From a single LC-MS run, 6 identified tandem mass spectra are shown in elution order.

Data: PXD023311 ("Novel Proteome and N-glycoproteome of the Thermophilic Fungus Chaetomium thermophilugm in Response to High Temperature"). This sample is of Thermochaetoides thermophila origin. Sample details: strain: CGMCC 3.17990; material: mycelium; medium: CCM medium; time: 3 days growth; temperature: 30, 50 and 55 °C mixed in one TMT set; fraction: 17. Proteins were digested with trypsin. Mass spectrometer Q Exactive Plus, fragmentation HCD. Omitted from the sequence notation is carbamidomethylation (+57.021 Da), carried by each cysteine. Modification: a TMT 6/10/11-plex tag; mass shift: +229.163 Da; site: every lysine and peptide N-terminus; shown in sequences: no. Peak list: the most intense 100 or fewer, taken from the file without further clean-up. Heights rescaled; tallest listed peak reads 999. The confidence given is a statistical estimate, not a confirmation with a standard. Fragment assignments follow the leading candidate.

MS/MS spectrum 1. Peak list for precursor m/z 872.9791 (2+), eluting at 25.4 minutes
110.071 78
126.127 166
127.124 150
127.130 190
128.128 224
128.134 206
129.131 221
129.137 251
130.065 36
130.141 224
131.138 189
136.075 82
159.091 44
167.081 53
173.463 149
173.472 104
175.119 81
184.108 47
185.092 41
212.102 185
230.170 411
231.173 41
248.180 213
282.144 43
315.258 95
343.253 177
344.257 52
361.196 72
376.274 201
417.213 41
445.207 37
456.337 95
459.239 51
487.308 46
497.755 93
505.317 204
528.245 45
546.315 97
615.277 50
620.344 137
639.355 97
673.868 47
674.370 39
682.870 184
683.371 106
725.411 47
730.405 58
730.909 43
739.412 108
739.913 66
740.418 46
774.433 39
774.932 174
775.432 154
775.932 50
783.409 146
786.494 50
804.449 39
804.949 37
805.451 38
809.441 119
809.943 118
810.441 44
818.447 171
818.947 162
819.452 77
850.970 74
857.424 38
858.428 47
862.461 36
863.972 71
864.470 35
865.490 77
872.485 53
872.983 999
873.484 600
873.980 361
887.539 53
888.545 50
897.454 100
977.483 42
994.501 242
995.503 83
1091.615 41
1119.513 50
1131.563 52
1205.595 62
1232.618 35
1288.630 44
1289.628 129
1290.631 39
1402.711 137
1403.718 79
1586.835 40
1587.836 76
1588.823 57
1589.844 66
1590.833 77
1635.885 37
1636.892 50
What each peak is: y1 = 175.119, y2 = 361.196, y7 = 857.424, y12 = 1288.630, b1 = 343.253, b2 = 456.337, b6 = 786.494, b7 = 887.539, a1 = 315.258, p-NH3++ = 863.972, p++ = 872.485, imm(W) = 159.091, cleaved tag = 230.170, tag reporter = 126.127, tag reporter = 127.124, tag reporter = 127.130, tag reporter = 128.128, tag reporter = 128.134, tag reporter = 129.131, tag reporter = 129.137, tag reporter = 130.141, tag reporter = 131.138, cleaved tag isotope = 231.173, b1 isotope = 344.257, y7 isotope = 858.428, p-NH3++ isotope = 864.470, p++ isotope = 872.983, p++ 2nd isotope = 873.484, p++ 3rd isotope = 873.980, b7 isotope = 888.545, y12 isotope = 1289.628, y12 2nd isotope = 1290.631
Suggested sequence: ILGTATTPNGVEWR with an M+1 precursor
Est. probability: 0.85
PTMs: only the fixed ones
Observed mass: 1743.944 Da (M+1 peak)
Order not shown by the fragments: G3-T6, P8-E12

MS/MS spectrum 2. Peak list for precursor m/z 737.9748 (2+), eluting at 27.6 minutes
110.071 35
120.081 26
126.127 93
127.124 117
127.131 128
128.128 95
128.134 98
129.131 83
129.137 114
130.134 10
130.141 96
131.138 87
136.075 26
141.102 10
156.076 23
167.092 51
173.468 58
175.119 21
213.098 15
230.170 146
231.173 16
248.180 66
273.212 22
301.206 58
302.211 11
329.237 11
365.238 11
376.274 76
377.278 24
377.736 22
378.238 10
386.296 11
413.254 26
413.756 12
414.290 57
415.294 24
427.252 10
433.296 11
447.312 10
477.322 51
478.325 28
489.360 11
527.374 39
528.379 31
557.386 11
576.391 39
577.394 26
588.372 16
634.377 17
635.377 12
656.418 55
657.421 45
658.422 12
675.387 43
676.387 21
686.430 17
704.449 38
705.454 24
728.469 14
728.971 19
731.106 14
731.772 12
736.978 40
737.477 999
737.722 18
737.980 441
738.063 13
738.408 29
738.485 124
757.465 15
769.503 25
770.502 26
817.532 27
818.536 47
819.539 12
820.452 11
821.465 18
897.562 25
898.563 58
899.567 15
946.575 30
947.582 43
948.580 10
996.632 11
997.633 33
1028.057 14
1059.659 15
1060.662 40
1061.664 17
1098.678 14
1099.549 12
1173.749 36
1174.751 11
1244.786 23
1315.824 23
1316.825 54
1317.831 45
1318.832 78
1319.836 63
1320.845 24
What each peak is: y1 = 376.274, y2 = 477.322, y3 = 576.391, y4 = 704.449, y5 = 817.532, y6 = 946.575, y7 = 1059.659, b1 = 301.206, b2 = 414.290, b3 = 527.374, b4 = 656.418, b5 = 769.503, b6 = 897.562, b7 = 996.632, a1 = 273.212, a2 = 386.296, p++ = 736.978, cleaved tag = 230.170, tag reporter = 126.127, tag reporter = 127.124, tag reporter = 127.131, tag reporter = 128.128, tag reporter = 128.134, tag reporter = 129.131, tag reporter = 129.137, tag reporter = 130.134, tag reporter = 130.141, tag reporter = 131.138, cleaved tag isotope = 231.173, b1 isotope = 302.211, y1 isotope = 377.278, b2 isotope = 415.294, y2 isotope = 478.325, b3 isotope = 528.379, y3 isotope = 577.394, b4 isotope = 657.421, b4 2nd isotope = 658.422, y4 isotope = 705.454, p++ isotope = 737.477, p++ 2nd isotope = 737.980, p++ 3rd isotope = 738.485, b5 isotope = 770.502, y5 isotope = 818.536, y5 2nd isotope = 819.539, b6 isotope = 898.563, b6 2nd isotope = 899.567, y6 isotope = 947.582, y6 2nd isotope = 948.580, b7 isotope = 997.633, y7 isotope = 1060.662, y7 2nd isotope = 1061.664
Suggested sequence: ALLELQVTK with an M+2 precursor
Est. probability: 0.99
PTMs: only the fixed ones
Observed mass: 1473.935 Da (M+2 peak)
Order not shown by the fragments: none

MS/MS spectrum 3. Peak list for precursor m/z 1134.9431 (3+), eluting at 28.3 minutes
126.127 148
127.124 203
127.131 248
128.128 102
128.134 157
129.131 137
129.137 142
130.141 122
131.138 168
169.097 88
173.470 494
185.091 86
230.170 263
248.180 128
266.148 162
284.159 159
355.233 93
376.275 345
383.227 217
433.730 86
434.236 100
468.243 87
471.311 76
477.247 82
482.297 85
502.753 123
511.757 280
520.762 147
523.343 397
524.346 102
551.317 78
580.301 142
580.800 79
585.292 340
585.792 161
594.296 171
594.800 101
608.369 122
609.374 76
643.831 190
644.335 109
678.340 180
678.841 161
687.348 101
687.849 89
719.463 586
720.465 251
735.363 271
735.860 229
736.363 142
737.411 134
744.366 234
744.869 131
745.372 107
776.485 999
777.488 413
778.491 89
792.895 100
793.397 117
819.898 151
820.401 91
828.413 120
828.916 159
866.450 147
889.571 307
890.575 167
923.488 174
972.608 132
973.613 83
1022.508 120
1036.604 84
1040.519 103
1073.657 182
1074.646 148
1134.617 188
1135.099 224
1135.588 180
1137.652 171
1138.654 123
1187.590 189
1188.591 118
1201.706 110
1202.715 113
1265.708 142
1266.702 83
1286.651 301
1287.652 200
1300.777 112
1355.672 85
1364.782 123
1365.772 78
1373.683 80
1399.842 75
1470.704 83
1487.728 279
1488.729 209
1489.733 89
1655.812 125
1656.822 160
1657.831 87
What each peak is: y1 = 376.275, y2 = 523.343, y4 = 719.463, y5 = 776.485, y6 = 889.571, y7 = 1036.604, y8 = 1137.652, y9 = 1265.708, y10 = 1364.782, b2 = 471.311, b3 = 608.369, b4 = 737.411, b5 = 866.450, b5++ = 433.730, b6++ = 477.247, b7 = 1040.519, b7++ = 520.762, b8 = 1187.590, b8++ = 594.296, b9 = 1286.651, b9++ = 643.831, b10 = 1373.683, b10++ = 687.348, b11 = 1487.728, b11++ = 744.366, b12++ = 792.895, b13 = 1655.812, b13++ = 828.413, y7-CH4SO = 972.608, y8-CH4SO = 1073.657, y9-CH4SO = 1201.706, y10-CH4SO = 1300.777, y11-CH4SO = 1399.842, b6-H2O++ = 468.243, b7-H2O = 1022.508, b7-H2O++ = 511.757, b8-H2O++ = 585.292, b10-H2O = 1355.672, b10-H2O++ = 678.340, b11-NH3 = 1470.704, b11-H2O++ = 735.363, b13-NH3++ = 819.898, int PA = 169.097, int PS = 185.091, int PAP = 266.148, int PSV = 284.159, int PSVV = 383.227, int PSVVV = 482.297, int PAPSVV = 551.317, cleaved tag = 230.170, tag reporter = 126.127, tag reporter = 127.124, tag reporter = 127.131, tag reporter = 128.128, tag reporter = 128.134, tag reporter = 129.131, tag reporter = 129.137, tag reporter = 130.141, tag reporter = 131.138, y2 isotope = 524.346, b8-H2O++ isotope = 585.792, b8++ isotope = 594.800, b3 isotope = 609.374, b9++ isotope = 644.335, b10-H2O++ isotope = 678.841, b10++ isotope = 687.849, y4 isotope = 720.465, b11-H2O++ isotope = 735.860, b11-H2O++ 2nd isotope = 736.363, b11++ isotope = 744.869, b11++ 2nd isotope = 745.372, y5 isotope = 777.488, y5 2nd isotope = 778.491, b12++ isotope = 793.397, b13-NH3++ isotope = 820.401, b13++ isotope = 828.916, y6 isotope = 890.575, y7-CH4SO isotope = 973.613, y8 isotope = 1138.654, b8 isotope = 1188.591, y9-CH4SO isotope = 1202.715, y9 isotope = 1266.702, b9 isotope = 1287.652, b11 isotope = 1488.729, b11 2nd isotope = 1489.733, b13 isotope = 1656.822, b13 2nd isotope = 1657.831
Suggested sequence: QLHEESSFVSNPAPSVVVQTM[Oxidation]LGPVFK with an M+1 precursor
Est. probability: 0.99
PTMs: oxidation on M21
Observed mass: 3401.807 Da (M+1 peak)
Order not shown by the fragments: Q1-L2, P14-V17, P24-V25

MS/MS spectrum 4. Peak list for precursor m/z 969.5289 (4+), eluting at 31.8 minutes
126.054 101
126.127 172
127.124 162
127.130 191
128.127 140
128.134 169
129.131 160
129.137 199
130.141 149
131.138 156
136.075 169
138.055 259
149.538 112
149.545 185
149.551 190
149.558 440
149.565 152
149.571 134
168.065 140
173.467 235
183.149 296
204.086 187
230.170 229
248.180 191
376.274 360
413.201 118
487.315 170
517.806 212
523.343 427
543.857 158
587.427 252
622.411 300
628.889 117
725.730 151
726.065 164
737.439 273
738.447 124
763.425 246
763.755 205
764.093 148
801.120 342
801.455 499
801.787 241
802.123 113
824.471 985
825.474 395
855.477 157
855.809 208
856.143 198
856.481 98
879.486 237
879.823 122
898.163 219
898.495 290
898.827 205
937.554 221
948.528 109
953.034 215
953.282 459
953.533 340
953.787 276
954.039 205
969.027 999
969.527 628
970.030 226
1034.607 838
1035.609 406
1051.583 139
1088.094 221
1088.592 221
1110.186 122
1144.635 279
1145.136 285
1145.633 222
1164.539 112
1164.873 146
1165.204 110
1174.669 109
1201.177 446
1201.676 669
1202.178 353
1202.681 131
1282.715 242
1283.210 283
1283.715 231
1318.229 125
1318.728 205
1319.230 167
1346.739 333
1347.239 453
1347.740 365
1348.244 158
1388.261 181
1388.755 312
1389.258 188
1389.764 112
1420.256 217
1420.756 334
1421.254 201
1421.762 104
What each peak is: y1 = 376.274, y2 = 523.343, y3 = 622.411, y4 = 737.439, y5 = 824.471, y6 = 937.554, y7 = 1034.607, y7++ = 517.806, b1 = 587.427, b5++ = 487.315, b6++ = 543.857, b16++ = 1088.094, b16+++ = 725.730, b17++ = 1144.635, b17+++ = 763.425, b18++ = 1201.177, b18+++ = 801.120, b19++ = 1282.715, b19+++ = 855.477, b20++ = 1318.229, b21++ = 1346.739, b21+++ = 898.163, b22++ = 1420.256, y9-CH4SO = 1174.669, b8-H2O++ = 628.889, p-CH4SO++++ = 953.034, p++++ = 969.027, int PISD = 413.201, imm(Y) = 136.075, cleaved tag = 230.170, tag reporter = 126.127, tag reporter = 127.124, tag reporter = 127.130, tag reporter = 128.127, tag reporter = 128.134, tag reporter = 129.131, tag reporter = 129.137, tag reporter = 130.141, tag reporter = 131.138, b16+++ isotope = 726.065, y4 isotope = 738.447, b17+++ isotope = 763.755, b17+++ 2nd isotope = 764.093, b18+++ isotope = 801.455, b18+++ 2nd isotope = 801.787, b18+++ 3rd isotope = 802.123, y5 isotope = 825.474, b19+++ isotope = 855.809, b19+++ 2nd isotope = 856.143, b19+++ 3rd isotope = 856.481, b21+++ isotope = 898.495, b21+++ 2nd isotope = 898.827, p-CH4SO++++ isotope = 953.282, p-CH4SO++++ 2nd isotope = 953.533, p-CH4SO++++ 3rd isotope = 953.787, y7 isotope = 1035.609, b16++ isotope = 1088.592, b17++ isotope = 1145.136, b17++ 2nd isotope = 1145.633, b18++ isotope = 1201.676, b18++ 2nd isotope = 1202.178, b18++ 3rd isotope = 1202.681, b19++ isotope = 1283.210, b19++ 2nd isotope = 1283.715, b20++ isotope = 1318.728, b20++ 2nd isotope = 1319.230, b21++ isotope = 1347.239, b21++ 2nd isotope = 1347.740, b21++ 3rd isotope = 1348.244, b22++ isotope = 1420.756, b22++ 2nd isotope = 1421.254, b22++ 3rd isotope = 1421.762
Suggested sequence: KPAAFISTISDDRGQELLYAGM[Oxidation]PISDVFK with an M+2 precursor
Est. probability: 0.99
PTMs: oxidation on M22
Observed mass: 3874.086 Da (M+2 peak)
Order not shown by the fragments: P2-F5, S7-E16

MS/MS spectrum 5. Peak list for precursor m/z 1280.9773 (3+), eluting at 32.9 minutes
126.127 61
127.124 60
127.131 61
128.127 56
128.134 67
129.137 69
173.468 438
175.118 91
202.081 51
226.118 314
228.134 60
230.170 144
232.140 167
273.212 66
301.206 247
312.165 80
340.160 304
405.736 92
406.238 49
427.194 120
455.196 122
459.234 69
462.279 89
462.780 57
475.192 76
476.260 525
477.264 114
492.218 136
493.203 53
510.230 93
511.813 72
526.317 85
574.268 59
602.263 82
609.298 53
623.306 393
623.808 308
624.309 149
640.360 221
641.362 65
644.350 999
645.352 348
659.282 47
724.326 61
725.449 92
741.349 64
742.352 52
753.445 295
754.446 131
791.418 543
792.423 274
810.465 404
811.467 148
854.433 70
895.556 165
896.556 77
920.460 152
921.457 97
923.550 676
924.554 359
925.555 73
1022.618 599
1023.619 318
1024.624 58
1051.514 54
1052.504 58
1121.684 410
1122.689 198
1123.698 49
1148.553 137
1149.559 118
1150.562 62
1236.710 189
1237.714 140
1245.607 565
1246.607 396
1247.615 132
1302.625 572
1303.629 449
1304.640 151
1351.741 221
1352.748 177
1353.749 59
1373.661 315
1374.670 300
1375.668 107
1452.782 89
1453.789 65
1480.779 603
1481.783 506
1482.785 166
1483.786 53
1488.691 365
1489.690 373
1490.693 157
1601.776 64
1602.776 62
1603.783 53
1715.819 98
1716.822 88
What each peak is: y1 = 175.118, y2 = 232.140, y4 = 476.260, y6 = 644.350, y7 = 791.418, y8 = 920.460, y10 = 1148.553, y11 = 1245.607, y11++ = 623.306, y12 = 1302.625, y13 = 1373.661, y14 = 1488.691, y15 = 1601.776, y16 = 1715.819, b1 = 301.206, b3 = 526.317, b4 = 640.360, b5 = 753.445, b6 = 810.465, b7 = 923.550, b8 = 1022.618, b9 = 1121.684, b10 = 1236.710, b11 = 1351.741, b12 = 1480.779, y4-NH3 = 459.234, a1 = 273.212, a5 = 725.449, a7 = 895.556, a12 = 1452.782, int NS = 202.081, int PQ = 226.118, int NL = 228.134, int PQN = 340.160, int PPME = 455.196, int PPMEF = 602.263, cleaved tag = 230.170, tag reporter = 126.127, tag reporter = 127.124, tag reporter = 127.131, tag reporter = 128.127, tag reporter = 128.134, tag reporter = 129.137, y4 isotope = 477.264, y11++ isotope = 623.808, y11++ 2nd isotope = 624.309, b4 isotope = 641.362, y6 isotope = 645.352, b5 isotope = 754.446, y7 isotope = 792.423, b6 isotope = 811.467, a7 isotope = 896.556, y8 isotope = 921.457, b7 isotope = 924.554, b7 2nd isotope = 925.555, b8 isotope = 1023.619, b8 2nd isotope = 1024.624, b9 isotope = 1122.689, b9 2nd isotope = 1123.698, y10 isotope = 1149.559, y10 2nd isotope = 1150.562, b10 isotope = 1237.714, y11 isotope = 1246.607, y11 2nd isotope = 1247.615, y12 isotope = 1303.629, y12 2nd isotope = 1304.640, b11 isotope = 1352.748, b11 2nd isotope = 1353.749, y13 isotope = 1374.670, y13 2nd isotope = 1375.668, a12 isotope = 1453.789, b12 isotope = 1481.783, b12 2nd isotope = 1482.785, b12 3rd isotope = 1483.786, y14 isotope = 1489.690, y14 2nd isotope = 1490.693, y15 isotope = 1602.776, y15 2nd isotope = 1603.783, y16 isotope = 1716.822
Suggested sequence: APQNLGIVVDDEP[Oxidation]QNSTVNIDAGPPMEFPAPFGR with an M+3 precursor
Est. probability: 0.99
PTMs: oxidation on P13
Observed mass: 3839.910 Da (M+3 peak)
Order not shown by the fragments: P2-Q3, P13-V18, P25-M26, P29-A30, P31-F32

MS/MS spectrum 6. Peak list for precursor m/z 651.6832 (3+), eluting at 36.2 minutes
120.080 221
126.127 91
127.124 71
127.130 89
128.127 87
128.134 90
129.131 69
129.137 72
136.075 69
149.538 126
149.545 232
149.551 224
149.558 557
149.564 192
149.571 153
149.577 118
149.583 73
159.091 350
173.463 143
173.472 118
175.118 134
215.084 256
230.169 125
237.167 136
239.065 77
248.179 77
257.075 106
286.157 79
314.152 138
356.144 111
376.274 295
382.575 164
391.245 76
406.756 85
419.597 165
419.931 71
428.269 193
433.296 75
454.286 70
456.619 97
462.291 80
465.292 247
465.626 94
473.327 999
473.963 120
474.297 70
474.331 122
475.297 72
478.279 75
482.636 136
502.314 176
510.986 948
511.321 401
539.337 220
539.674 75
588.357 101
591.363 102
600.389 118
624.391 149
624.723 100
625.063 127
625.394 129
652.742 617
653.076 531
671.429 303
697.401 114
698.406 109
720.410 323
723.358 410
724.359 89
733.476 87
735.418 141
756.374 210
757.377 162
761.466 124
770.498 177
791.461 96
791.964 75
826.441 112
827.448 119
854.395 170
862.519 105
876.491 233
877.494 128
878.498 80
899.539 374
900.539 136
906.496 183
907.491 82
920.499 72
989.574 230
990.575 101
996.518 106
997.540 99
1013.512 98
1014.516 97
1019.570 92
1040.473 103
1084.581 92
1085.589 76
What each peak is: y1 = 175.118, y5 = 697.401, y6 = 826.441, b4 = 756.374, b7 = 1013.512, imm(F) = 120.080, imm(Y) = 136.075, cleaved tag = 230.169, tag reporter = 126.127, tag reporter = 127.124, tag reporter = 127.130, tag reporter = 128.127, tag reporter = 128.134, tag reporter = 129.131, tag reporter = 129.137, y5 isotope = 698.406, b4 isotope = 757.377, y6 isotope = 827.448, b7 isotope = 1014.516
Suggested sequence: YFSELSGLEYFIVR with an M+1 precursor
Est. probability: 0.85
PTMs: only the fixed ones
Observed mass: 1952.028 Da (M+1 peak)
Order not shown by the fragments: Y1-E4, L5-G7, Y10-V13